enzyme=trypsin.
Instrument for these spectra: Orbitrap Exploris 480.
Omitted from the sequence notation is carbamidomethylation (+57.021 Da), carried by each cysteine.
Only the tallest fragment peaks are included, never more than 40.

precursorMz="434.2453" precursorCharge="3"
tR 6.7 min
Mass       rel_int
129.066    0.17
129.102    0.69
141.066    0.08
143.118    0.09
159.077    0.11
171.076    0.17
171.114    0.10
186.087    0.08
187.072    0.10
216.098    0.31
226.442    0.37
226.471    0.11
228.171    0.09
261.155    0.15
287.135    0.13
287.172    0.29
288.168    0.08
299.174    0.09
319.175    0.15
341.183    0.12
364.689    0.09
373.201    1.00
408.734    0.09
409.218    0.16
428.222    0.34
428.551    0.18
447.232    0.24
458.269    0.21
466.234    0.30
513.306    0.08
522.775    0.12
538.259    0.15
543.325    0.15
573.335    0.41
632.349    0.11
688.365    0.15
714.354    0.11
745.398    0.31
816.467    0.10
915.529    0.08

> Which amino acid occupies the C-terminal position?
Lysine, K.

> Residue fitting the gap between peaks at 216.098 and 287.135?
A residue mass of 71.037, that of alanine (A), matches the observed gap of 71.037.

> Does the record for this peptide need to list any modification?
Modifications to report: none.

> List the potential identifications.
TNAVVKDPSKNK (confidence 0.99)

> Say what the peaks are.
129.10: y(1)-H2O, 216.10: b(2), 261.16: y(2), 287.14: b(3), 287.17: y(5)²⁺, 341.18: KDP internal, 408.73: y(7)²⁺, 458.27: y(8)²⁺, 543.33: y(10)²⁺, 573.34: y(5), 688.37: y(6), 816.47: y(7), 915.53: y(8)

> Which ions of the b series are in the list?
b2 and b3.

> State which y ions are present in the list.
y2, y5, y6, y7, y8 and y10.

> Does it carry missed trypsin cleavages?
Count: 2. Location: after K6 and K10.

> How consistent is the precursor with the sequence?
The error is -0.5 ppm, given a calculated m/z of 434.2455.